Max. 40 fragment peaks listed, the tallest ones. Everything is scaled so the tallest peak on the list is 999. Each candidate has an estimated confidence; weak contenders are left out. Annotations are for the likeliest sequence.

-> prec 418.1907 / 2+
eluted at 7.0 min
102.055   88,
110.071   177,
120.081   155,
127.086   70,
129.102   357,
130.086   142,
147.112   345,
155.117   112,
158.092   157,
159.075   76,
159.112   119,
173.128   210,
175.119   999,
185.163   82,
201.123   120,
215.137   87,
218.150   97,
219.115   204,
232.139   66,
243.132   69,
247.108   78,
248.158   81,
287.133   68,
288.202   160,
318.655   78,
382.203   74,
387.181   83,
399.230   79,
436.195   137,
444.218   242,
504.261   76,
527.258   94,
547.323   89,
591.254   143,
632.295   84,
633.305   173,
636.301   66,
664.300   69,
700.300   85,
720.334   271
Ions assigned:
| m/z | ion |
|---|---|
| 158.092 | y(1)-NH3+ |
| 175.119 | y(1)+ |
| 436.195 | y(3)+ |
| 664.300 | y(5)+ |
Top hit: GNDIC[+57.0215]TR, probability 0.85
Elemental formula: C31H54N12O13S
Calculated mass: 834.3654 Da
Precursor error: +1.7 ppm
Matched intensity: 23%
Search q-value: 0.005
Measured neutral mass: 834.367 Da
Order taken from the database: G1-N2, D3-I4, C5-T6

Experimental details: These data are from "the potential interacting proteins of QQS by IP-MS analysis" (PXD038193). Organism: Arabidopsis thaliana. The sample: material: anthers; time: flower stage 12-15; genotype: wild type; extract: anti-FLAG immunoprecipitation. The proteins underwent trypsin digestion. Acquisition: HCD on LTQ.